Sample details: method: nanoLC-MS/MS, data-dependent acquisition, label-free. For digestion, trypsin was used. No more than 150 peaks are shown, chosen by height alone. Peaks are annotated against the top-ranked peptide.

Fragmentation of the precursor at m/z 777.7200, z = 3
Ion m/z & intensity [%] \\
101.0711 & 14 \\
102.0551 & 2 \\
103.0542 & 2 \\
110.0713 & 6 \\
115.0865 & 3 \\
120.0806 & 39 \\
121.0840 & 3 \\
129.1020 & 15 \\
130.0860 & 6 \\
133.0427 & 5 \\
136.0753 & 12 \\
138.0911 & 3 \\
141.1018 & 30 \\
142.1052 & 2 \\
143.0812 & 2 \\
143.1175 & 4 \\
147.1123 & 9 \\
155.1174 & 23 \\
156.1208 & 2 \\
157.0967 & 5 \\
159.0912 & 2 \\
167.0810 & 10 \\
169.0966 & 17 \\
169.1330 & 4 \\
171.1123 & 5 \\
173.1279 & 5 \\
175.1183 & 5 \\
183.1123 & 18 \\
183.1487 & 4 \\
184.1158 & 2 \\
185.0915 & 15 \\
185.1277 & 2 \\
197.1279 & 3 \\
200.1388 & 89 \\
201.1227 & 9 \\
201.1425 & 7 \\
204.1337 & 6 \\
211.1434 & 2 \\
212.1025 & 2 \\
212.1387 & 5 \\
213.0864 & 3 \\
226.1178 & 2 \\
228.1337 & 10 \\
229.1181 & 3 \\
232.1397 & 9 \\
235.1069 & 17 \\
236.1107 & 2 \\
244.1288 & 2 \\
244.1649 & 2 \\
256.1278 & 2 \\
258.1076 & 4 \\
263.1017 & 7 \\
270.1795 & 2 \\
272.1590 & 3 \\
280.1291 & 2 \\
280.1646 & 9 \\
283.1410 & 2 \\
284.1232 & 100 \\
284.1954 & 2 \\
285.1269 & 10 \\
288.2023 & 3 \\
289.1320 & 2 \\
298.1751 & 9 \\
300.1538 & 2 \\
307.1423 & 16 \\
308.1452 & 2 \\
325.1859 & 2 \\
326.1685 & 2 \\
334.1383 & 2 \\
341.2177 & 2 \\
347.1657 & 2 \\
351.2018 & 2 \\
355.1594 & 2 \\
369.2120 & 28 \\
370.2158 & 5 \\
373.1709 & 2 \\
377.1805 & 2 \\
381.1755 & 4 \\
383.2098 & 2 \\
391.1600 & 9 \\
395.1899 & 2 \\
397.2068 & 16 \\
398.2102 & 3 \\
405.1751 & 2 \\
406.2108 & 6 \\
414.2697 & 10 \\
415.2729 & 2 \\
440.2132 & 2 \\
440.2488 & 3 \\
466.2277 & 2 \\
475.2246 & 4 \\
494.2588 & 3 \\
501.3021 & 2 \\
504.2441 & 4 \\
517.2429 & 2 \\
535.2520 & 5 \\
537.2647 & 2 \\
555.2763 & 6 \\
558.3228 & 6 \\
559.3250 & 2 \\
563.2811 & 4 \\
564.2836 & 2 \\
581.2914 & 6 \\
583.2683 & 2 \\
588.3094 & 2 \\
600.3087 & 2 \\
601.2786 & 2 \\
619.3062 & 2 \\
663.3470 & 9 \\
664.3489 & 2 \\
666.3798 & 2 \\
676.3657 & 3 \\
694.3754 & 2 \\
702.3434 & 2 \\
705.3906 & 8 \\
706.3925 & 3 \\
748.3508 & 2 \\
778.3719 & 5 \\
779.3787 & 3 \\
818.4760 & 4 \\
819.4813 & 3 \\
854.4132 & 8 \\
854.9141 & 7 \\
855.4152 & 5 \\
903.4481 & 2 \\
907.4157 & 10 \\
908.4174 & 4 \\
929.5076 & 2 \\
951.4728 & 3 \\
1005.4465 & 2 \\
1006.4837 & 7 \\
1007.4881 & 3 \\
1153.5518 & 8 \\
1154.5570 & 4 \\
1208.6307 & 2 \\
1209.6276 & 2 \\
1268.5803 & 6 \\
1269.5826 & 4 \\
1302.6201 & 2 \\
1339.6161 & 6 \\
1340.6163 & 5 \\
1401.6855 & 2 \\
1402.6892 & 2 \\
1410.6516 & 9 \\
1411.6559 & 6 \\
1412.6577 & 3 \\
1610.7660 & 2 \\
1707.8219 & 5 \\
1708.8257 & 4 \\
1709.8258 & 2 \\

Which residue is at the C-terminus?
K, lysine.

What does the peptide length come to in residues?
The peptide has 21 residues.

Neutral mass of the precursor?
The m/z less the proton mass (1.00728), all multiplied by 3, is 2330.138 Da.

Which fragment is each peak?
147.1123: y1+; 307.1423: y2+; 406.2108: y3+; 535.2520: y4+; 663.3470: y5+; 907.4157: y7+; 1006.4837: y8+; 1153.5518: y9+; 1268.5803: y10+; 1339.6161: y11+; 1410.6516: y12+; 1610.7660: y14+; 1707.8219: y15+; 854.4132: y15++; 228.1337: b2+; 325.1859: b3+; 129.1020: y1-H2O+; 130.0860: y1-NH3+; 289.1320: y2-H2O+; 517.2429: y4-H2O+; 381.1755: y6-NH3++; 200.1388: a2+; 258.1076: internal-AAD; 272.1590: internal-SIA; 280.1646: internal-LPS-H2O; 284.1232: internal-PAD; 298.1751: internal-LPS; 300.1538: internal-ADL; 326.1685: internal-DLP; 334.1383: internal-ADF; 355.1594: internal-EDK-H2O; 369.2120: internal-PSIA; 373.1709: internal-EDK; 397.2068: internal-IPAD; 405.1751: internal-AADF; 440.2488: internal-PSIAA; 494.2588: internal-PADLP; 555.2763: internal-PSIAAD; 581.2914: internal-PADLPS; 102.0551: imm. E; 120.0806: imm. F; 133.0427: imm. C(cam); 121.0840: imm. F iso1; 201.1425: a2+ iso1; 285.1269: internal-PAD iso1; 308.1452: y2+ iso1; 370.2158: internal-PSIA iso1; 398.2102: internal-IPAD iso1; 664.3489: y5+ iso1; 854.9141: y15++ iso1; 855.4152: y15++ iso2; 908.4174: y7+ iso1; 1007.4881: y8+ iso1; 1154.5570: y9+ iso1; 1269.5826: y10+ iso1; 1340.6163: y11+ iso1; 1411.6559: y12+ iso1; 1412.6577: y12+ iso2; 1708.8257: y15+ iso1; 1709.8258: y15+ iso2

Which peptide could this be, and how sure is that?
NIPADLPSIAADFVEDKEVC[+57.0215]K [firm, 99%]

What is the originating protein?
Albumin (Alb, P02770), residues 321 to 341.